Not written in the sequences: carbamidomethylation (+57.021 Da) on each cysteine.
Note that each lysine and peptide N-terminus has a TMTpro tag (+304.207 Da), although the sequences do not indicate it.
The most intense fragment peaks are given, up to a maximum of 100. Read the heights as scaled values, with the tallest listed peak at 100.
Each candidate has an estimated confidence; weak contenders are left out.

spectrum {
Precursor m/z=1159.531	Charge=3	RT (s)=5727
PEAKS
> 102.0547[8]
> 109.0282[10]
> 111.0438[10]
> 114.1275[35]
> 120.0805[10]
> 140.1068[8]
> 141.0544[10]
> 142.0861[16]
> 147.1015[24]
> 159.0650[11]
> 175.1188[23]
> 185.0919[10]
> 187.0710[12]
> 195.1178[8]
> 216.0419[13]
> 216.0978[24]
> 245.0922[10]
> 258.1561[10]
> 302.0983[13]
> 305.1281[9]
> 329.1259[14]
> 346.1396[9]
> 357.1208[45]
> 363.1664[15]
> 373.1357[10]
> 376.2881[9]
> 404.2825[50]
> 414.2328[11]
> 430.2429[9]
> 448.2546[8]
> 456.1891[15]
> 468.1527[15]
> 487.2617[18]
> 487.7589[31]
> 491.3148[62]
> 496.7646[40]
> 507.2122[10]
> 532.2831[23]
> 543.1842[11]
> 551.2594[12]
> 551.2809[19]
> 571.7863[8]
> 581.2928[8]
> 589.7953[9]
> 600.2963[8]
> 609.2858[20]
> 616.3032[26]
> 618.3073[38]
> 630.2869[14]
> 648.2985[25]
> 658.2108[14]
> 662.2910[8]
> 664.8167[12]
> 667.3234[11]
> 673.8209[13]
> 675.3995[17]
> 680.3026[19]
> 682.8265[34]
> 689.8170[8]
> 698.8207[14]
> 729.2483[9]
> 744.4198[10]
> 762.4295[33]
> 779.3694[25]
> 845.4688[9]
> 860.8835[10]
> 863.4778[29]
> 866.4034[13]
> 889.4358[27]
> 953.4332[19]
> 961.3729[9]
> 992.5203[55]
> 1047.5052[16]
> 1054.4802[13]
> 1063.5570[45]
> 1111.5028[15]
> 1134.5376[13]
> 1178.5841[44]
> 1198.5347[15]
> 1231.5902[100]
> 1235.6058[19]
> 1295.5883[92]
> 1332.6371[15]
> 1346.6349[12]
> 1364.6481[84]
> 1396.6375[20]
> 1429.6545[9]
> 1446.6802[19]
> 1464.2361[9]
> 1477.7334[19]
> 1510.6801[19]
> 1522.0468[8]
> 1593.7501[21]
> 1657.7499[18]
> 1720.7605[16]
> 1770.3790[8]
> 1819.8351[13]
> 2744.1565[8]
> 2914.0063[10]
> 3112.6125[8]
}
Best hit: VSPSSTEADGELY[Phospho]VFNTPSGTSSVETQM[Oxidation]R (confidence 99%)
PTMs: phosphorylation on Y13 and oxidation on M28
Formula: C137[13C]7H228N35[15N]2O58PS
Monoisotopic mass: 3475.5663 Da
Explained intensity: 69%
Backbone bonds with an ion: 25 of 28
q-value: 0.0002
Fragment assignments: E immonium (102.0547) | F immonium (120.0805) | y1 (175.1188) | int SP (185.0919) | int AD (187.0710) | Y(ph) immonium (216.0419) | int NT (216.0978) | y2-CH4SO (258.1561) | int DGE (302.0983) | y2-NH3 (305.1281) | int LY[Phospho]-CO (329.1259) | int LY[Phospho] (357.1208) | int FNT (363.1664) | int EADG (373.1357) | a1 (376.2881) | b1 (404.2825) | int LY[Phospho]V (456.1891) | y4-CH4SO (487.2617) | b2 (491.3148) | int GELY[Phospho] (543.1842) | y4 (551.2594) | y5-CH4SO (616.3032) | y12(2+) (648.2985) | y5-H2O (662.2910) | b4 (675.3995) | y5 (680.3026) | y13-H2O(2+) (689.8170) | y13(2+) (698.8207) | b5-H2O (744.4198) | b5 (762.4295) | y6 (779.3694) | b6-H2O (845.4688) | b6 (863.4778) | y7 (866.4034) | y8-CH4SO (889.4358) | y8 (953.4332) | b7 (992.5203) | y10-CH4SO (1047.5052) | y9 (1054.4802) | b8 (1063.5570) | y10 (1111.5028) | y11-CH4SO (1134.5376) | b9 (1178.5841) | y11 (1198.5347) | y12-CH4SO (1231.5902) | b10 (1235.6058) | y12 (1295.5883) | y13-CH4SO (1332.6371) | b11-H2O (1346.6349) | b11 (1364.6481) | y13 (1396.6375) | y14-CH4SO (1446.6802) | b12 (1477.7334) | y14 (1510.6801) | y15-CH4SO (1593.7501) | y15 (1657.7499) | b13 (1720.7605) | b14 (1819.8351)

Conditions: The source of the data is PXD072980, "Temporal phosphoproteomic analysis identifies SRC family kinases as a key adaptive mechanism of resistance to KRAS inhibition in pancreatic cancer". The sample comes from Homo sapiens. Sample details: material: pancreatic cancer cells. The digest was prepared with trypsin. Recorded with HCD fragmentation (instrument: Orbitrap Exploris 480).